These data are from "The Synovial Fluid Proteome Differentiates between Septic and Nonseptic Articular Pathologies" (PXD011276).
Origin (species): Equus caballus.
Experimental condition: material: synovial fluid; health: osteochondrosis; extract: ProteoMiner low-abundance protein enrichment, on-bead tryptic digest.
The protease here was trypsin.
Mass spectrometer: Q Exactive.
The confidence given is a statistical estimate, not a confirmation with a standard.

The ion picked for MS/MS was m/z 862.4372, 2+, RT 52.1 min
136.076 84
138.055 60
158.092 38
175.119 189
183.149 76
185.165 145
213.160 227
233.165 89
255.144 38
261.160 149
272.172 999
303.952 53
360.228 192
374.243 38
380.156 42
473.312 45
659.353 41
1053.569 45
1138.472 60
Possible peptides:
1. VIFLITDGYSNGGDPR [very likely, 90%]
Modifications: none | Formula: C77H118N20O25 | Theoretical neutral mass: 1722.8577 Da | Intensity explained: 88% | Backbone bonds with an ion: 6 of 15 | Source protein: Sushi, von Willebrand factor type A, EGF and pentraxin domain-containing protein 1 (SVEP1, F6Z058) | Protein's organism: Equus caballus | Neutral mass: 1722.860 Da
Matched peaks:
| m/z | ion |
|---|---|
| 272.17 | y2 |
| 213.16 | b2 |
| 360.23 | b3 |
| 175.12 | y1 |
| 261.16 | int(IF) |
| 185.17 | a2 |
| 233.17 | int(IF-CO) |
| 136.08 | imm(Y) |
| 1138.47 | y11 |
| 473.31 | b4 |
| 255.14 | y2-NH3 |
| 374.24 | int(IFL) |
| 158.09 | y1-NH3 |